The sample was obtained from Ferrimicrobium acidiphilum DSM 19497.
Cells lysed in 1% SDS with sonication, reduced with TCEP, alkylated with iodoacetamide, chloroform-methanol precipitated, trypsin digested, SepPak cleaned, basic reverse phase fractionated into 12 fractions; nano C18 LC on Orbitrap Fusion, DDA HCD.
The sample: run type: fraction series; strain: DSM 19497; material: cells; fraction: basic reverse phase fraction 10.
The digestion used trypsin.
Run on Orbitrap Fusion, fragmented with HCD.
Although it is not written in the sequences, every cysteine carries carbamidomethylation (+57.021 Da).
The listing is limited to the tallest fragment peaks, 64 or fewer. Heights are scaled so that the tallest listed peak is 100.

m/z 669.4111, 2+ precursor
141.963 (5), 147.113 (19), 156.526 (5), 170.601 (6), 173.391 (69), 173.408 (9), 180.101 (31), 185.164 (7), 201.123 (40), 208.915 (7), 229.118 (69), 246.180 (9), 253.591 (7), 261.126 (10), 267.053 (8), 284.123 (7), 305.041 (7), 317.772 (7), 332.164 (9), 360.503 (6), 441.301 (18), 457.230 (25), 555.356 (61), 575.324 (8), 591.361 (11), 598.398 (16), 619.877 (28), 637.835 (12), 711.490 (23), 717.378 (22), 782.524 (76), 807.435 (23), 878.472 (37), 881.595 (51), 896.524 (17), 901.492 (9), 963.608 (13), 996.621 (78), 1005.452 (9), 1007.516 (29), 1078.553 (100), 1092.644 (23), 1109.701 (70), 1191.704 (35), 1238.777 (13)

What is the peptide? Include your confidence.
VELDVALRPVVK (confidence 0.99)

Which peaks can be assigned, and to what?
y1+ (147.113), a2+ (201.123), b2+ (229.118), y2+ (246.180), y8++ (441.301), b4+ (457.230), y10++ (555.356), y5+ (598.398), y11++ (619.877), y6+ (711.490), y7+ (782.524), y8+ (881.595), b8+ (896.524), y9+ (996.621), b10+ (1092.644), y10+ (1109.701), b11+ (1191.704)

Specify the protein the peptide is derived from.
Trigger factor (tig, A0A0D8FY46), residues 107 to 118.